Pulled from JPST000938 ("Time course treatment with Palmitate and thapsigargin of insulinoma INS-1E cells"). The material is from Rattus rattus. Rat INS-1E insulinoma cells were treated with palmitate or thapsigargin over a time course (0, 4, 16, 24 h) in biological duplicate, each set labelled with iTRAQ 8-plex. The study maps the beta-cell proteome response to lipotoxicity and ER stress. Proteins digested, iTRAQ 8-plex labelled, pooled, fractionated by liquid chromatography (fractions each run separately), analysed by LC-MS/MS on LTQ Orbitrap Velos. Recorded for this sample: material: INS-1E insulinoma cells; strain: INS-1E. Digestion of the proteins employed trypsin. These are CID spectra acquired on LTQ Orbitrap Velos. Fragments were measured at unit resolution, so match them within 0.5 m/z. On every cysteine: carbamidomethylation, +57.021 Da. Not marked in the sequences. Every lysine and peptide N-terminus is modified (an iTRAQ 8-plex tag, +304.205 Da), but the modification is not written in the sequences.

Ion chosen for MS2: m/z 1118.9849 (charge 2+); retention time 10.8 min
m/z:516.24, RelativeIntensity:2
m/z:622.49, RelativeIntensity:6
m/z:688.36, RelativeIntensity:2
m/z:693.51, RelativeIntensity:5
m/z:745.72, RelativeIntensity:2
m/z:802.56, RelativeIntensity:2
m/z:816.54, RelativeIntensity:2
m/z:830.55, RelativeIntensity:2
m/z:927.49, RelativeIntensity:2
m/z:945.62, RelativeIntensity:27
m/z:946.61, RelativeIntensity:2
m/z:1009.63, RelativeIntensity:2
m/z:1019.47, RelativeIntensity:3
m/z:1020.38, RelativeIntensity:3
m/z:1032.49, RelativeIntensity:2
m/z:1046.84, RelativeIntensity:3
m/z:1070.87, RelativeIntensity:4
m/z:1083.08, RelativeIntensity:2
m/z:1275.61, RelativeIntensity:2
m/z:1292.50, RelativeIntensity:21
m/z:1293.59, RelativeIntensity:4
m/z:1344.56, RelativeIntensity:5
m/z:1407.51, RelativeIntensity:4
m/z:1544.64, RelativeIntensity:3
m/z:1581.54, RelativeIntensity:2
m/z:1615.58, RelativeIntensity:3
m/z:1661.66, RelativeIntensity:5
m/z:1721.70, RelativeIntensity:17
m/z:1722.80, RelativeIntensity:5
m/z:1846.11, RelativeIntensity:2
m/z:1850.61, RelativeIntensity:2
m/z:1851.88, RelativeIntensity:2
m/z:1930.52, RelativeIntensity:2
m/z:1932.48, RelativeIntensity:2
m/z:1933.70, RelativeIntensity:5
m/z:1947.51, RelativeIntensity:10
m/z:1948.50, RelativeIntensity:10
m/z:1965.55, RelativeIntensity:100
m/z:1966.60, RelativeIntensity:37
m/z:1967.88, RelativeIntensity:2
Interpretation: STEAHDGTCSAQGDEDPR (confidence 99%)
Modifications: only the fixed ones | Precursor error: -2.4 ppm | Intensity explained: 84% | Order taken from the database: S1-E3, G7-Q12, G13-D14, P17-R18
Assigned peaks:
y4	516.24
b3	622.49
y6	688.36
b4	693.51
a5	802.56
b6-H2O	927.49
b6	945.62
b6 isotope	946.61
y12	1292.50
y12 isotope	1293.59
y13	1407.51
y14	1544.64
y15	1615.58
b14	1721.70
b14 isotope	1722.80
b15	1850.61
b16-H2O	1947.51
b16-H2O isotope	1948.50
b16	1965.55
b16 isotope	1966.60